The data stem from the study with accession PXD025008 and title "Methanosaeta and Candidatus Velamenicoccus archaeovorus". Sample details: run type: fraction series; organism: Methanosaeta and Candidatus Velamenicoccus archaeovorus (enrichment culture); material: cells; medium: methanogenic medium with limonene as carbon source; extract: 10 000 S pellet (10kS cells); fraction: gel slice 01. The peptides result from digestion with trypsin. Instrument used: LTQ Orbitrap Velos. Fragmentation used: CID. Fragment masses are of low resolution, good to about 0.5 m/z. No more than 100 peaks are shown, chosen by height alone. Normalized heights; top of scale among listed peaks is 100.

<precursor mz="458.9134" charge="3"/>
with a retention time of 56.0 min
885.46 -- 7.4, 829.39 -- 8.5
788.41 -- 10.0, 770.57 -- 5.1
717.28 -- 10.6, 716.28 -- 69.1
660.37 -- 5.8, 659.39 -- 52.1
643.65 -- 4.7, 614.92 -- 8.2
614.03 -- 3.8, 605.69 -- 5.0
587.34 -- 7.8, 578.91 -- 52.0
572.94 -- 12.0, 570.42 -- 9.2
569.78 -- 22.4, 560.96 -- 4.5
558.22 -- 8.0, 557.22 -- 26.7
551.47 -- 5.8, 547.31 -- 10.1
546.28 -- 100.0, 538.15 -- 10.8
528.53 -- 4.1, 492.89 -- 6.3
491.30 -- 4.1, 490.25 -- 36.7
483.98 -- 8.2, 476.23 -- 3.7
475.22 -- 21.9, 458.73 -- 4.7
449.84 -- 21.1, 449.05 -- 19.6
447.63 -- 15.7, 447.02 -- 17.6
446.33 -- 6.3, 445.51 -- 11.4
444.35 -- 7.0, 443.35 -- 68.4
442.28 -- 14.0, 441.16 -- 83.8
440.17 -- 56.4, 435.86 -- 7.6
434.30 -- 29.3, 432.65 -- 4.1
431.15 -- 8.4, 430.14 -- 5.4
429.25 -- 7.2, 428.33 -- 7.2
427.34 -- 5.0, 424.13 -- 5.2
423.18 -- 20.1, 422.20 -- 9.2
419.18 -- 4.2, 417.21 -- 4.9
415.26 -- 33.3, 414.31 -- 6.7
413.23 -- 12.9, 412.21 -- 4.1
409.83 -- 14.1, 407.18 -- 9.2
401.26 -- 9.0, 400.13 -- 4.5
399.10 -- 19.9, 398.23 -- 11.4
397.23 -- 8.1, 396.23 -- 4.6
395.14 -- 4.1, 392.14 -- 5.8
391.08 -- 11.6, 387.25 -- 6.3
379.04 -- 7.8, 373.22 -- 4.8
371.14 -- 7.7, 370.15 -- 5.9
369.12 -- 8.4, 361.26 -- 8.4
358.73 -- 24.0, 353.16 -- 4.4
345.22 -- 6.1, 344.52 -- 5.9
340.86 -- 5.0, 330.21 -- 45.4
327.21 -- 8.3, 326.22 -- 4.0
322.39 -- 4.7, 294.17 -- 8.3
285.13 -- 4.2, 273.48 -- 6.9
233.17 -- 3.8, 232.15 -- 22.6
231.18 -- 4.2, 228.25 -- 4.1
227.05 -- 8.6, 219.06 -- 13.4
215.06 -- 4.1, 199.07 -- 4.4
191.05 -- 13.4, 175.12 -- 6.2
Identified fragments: 191.05 -> a2; 219.06 -> b2; 294.17 -> b6++; 330.21 -> y6++; 358.73 -> b7++; 361.26 -> y3; 391.08 -> b4; 415.26 -> b8++; 443.35 -> y8++; 475.22 -> y4; 476.23 -> y4 isotope; 490.25 -> b5; 491.30 -> b5 isotope; 492.89 -> y9++; 546.28 -> y5; 547.31 -> y5 isotope; 578.91 -> y11++; 587.34 -> b6; 614.92 -> b12++; 659.39 -> y6; 660.37 -> y6 isotope; 716.28 -> b7; 717.28 -> b7 isotope; 788.41 -> y7; 829.39 -> b8; 885.46 -> y8
Top candidate: AFGDVPEIANTLK, secure, 99%
Mods: none; Formula: C62H99N15O20; Precursor error: -0.5 ppm; Cleavages seen: 9 of 12